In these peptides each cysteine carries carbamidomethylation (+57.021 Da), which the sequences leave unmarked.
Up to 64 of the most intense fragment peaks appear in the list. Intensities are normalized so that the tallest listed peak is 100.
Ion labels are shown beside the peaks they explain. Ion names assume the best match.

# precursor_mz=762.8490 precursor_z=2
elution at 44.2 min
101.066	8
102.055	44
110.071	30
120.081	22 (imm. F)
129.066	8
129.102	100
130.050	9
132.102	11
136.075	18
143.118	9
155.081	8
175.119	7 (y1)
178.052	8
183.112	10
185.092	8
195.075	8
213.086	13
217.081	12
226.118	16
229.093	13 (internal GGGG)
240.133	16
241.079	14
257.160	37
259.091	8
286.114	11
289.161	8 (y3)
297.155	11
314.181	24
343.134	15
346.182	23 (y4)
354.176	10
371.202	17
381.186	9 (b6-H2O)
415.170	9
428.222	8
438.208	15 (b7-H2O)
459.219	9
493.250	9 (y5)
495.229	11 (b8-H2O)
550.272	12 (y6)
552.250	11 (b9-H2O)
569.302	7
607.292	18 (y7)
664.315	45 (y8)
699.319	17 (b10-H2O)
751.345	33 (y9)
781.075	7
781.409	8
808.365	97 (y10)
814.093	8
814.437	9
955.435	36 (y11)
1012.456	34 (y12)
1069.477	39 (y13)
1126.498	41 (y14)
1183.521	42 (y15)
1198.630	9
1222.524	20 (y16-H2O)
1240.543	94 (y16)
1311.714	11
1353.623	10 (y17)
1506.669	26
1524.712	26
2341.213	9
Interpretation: GGGLGGGGGFGSGGGFGGGR (0.99)
Mods: none | Chemical formula: C63H93N23O22 | Matched intensity: 51% | Bond coverage: 16 of 19 | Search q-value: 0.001 | Protein: Keratin, type II cytoskeletal 1 (Krt1, P04104) | Species: Mus musculus | Measured neutral mass: 1523.683 Da | Order not fixed by the main ion series: none

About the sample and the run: The sample is from Mus musculus. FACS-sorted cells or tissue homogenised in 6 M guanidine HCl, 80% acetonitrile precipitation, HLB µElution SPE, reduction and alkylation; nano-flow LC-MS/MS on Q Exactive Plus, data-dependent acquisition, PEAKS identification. Keep in mind that nobody digested this sample with a protease before measuring it.